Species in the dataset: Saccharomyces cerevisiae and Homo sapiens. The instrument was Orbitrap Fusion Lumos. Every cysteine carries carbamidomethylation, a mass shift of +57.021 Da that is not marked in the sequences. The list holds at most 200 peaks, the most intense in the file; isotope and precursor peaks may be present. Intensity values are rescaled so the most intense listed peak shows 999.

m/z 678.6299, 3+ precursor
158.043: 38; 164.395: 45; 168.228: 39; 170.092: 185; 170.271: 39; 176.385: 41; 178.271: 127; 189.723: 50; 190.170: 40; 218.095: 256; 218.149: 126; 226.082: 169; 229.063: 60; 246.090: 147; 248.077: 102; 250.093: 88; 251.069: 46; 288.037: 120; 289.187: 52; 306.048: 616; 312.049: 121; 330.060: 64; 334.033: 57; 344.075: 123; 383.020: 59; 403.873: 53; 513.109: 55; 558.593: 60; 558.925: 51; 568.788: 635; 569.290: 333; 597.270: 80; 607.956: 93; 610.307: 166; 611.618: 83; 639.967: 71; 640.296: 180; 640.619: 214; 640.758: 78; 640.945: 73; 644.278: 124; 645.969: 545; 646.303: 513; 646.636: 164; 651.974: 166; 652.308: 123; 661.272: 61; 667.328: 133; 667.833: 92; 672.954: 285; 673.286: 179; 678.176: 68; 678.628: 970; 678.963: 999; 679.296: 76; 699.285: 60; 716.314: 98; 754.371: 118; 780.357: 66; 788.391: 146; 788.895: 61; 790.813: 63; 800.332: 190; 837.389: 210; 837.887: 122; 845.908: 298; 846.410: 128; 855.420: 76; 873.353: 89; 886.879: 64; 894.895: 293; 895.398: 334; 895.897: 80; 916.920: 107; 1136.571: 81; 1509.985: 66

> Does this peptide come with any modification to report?
Yes, the peptide has phosphorylation on T7.

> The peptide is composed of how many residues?
It has 18 residues.

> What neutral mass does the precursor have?
It comes to 2032.868 Da, via (m/z − 1.00728) × 3.

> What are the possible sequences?
NMDNKNT(ph)PERGSSSFAAK
Confidence: very high, 99%

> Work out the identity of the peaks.
a2: 218.095
y2: 218.149
b2-NH3: 229.063
b2: 246.090
y3: 289.187
y15^3: 558.593
y15^3 iso1: 558.925
y11^2: 568.788
y11^2 iso1: 569.290
y6: 610.307
y17^3: 640.619
b10^2: 640.758
y17^3 iso1: 640.945
precursor-H3PO4^3: 645.969
precursor-H3PO4^3 iso1: 646.303
precursor-H3PO4^3 iso2: 646.636
y13-H3PO4^2: 667.328
y13-H3PO4^2 iso1: 667.833
precursor-NH3^3: 672.954
precursor-NH3^3 iso1: 673.286
precursor^3: 678.628
precursor^3 iso1: 678.963
precursor^3 iso2: 679.296
b6-H2O: 699.285
y13^2: 716.314
y8: 754.371
y14^2: 780.357
y15-H3PO4^2: 788.391
y15-H3PO4^2 iso1: 788.895
b14-H2O^2: 790.813
b7-H3PO4: 800.332
y15^2: 837.389
y15^2 iso1: 837.887
y16-H3PO4^2: 845.908
y16-H3PO4^2 iso1: 846.410
b15^2: 873.353
y16^2: 894.895
y16^2 iso1: 895.398
y16^2 iso2: 895.897
y11: 1136.571